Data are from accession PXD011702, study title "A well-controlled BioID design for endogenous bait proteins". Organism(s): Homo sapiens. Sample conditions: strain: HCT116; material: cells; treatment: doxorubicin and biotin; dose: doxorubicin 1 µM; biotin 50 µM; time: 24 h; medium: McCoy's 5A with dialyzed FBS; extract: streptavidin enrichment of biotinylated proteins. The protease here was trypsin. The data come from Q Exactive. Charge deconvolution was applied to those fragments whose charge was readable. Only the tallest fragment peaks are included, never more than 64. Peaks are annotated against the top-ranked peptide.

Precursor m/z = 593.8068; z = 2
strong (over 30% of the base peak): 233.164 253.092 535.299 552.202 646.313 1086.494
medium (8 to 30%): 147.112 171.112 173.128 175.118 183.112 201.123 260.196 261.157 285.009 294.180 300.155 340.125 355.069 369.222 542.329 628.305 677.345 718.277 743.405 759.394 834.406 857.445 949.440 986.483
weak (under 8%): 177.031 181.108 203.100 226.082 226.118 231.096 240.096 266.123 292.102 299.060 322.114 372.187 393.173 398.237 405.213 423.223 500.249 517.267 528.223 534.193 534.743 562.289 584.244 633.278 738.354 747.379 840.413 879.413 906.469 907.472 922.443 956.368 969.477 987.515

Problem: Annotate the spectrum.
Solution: 147.112 [y1+ +K] | 260.196 [y2+ +I] | 542.329 [y5+ +PQG] | 743.405 [y8+ +GGS] | 857.445 [y9+ +N] | 986.483 [y10+ +E] | 201.123 [b2+ +VT] | 840.413 [y9-NH3+] | 183.112 [b2-H2O+] | 173.128 [a2+]

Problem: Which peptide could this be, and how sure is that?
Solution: VTENGGSPQGIK, probability 99%

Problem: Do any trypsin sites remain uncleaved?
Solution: It has none.

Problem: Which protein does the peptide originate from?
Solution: Ras-responsive element-binding protein 1 (RREB1, Q92766), residues 30 to 41.